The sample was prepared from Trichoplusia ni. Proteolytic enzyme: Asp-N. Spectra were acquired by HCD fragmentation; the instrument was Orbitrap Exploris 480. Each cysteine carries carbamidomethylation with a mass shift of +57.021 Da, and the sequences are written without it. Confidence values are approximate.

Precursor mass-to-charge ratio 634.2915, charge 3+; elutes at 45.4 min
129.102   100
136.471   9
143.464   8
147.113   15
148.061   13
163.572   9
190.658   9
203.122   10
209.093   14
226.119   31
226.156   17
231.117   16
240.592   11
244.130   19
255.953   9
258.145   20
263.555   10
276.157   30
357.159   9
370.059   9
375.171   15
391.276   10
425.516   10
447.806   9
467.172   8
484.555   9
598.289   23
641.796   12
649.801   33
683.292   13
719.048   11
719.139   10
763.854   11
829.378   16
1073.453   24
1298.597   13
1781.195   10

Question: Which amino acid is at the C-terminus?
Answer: Lysine, K.

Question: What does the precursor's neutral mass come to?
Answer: 1899.853 Da, i.e. (m/z − 1.00728) × 3.

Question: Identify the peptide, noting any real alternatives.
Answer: {"DKMVEPKNEFYEDEK": "confident"}

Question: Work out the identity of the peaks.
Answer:
  147.113 y1
  276.157 y2
  683.292 y5
  1073.453 y8
  1298.597 y10
  649.801 y10 2+
  763.854 y12 2+
  829.378 y13 2+
  244.130 b2
  375.171 b3
  129.102 y1-H2O
  258.145 y2-H2O
  226.119 b2-H2O
  357.159 b3-H2O
  203.122 internal MV-CO
  226.156 internal PK
  231.117 internal MV

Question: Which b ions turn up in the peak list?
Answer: b2 and b3.

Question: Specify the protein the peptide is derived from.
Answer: Histone deacetylase (LOC113503209, A0A7E5WJI4), residues 407 to 421.

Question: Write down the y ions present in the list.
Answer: y1, y2, y5, y8, y10, y12 and y13.

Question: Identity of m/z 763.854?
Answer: The peak at m/z 763.854 is y12 2+: the last 12 residues (VEPKNEFYEDEK), charge 2+.